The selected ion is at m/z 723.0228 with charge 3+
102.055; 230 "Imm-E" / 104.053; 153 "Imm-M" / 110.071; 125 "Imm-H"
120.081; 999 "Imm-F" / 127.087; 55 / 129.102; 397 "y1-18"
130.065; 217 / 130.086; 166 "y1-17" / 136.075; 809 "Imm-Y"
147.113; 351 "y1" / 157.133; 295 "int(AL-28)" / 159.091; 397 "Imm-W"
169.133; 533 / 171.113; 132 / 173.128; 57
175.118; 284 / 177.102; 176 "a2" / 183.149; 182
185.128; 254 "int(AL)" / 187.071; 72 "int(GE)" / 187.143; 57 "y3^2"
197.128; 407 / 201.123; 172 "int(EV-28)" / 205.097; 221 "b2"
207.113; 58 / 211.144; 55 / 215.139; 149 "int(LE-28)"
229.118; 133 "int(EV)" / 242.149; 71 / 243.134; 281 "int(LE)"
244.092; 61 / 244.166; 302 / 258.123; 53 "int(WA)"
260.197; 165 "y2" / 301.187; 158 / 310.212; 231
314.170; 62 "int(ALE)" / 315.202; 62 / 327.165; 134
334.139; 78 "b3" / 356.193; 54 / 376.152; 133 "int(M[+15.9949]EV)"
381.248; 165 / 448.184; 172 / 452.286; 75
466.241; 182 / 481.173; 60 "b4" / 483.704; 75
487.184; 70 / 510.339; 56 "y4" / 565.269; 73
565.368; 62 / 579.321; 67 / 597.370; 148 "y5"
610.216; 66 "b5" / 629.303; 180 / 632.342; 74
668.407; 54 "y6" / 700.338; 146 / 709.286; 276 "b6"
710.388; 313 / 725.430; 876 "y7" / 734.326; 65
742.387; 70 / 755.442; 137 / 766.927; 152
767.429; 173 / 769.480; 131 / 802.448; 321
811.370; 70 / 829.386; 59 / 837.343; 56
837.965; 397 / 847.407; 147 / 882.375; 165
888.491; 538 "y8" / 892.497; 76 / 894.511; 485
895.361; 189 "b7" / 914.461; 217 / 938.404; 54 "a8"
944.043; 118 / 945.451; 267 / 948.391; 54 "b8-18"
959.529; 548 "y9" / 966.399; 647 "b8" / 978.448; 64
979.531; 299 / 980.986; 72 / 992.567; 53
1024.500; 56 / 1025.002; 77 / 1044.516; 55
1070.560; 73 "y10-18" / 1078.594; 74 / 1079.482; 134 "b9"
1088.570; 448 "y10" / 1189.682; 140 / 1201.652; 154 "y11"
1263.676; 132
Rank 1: FGEM[+15.9949]EVWALEAYGASHILK
Confidence in the match: 99%
Alternative assignments: none close
Theoretical neutral mass: 2166.0456 Da; Error: +0.5 ppm; Bond coverage: 17 of 18; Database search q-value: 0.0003; Precursor neutral mass: 2166.047 Da; Order not shown by the fragments: F1-G2

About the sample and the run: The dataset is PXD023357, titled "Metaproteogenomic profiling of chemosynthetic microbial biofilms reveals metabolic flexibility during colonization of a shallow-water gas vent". The proteins were cleaved with trypsin.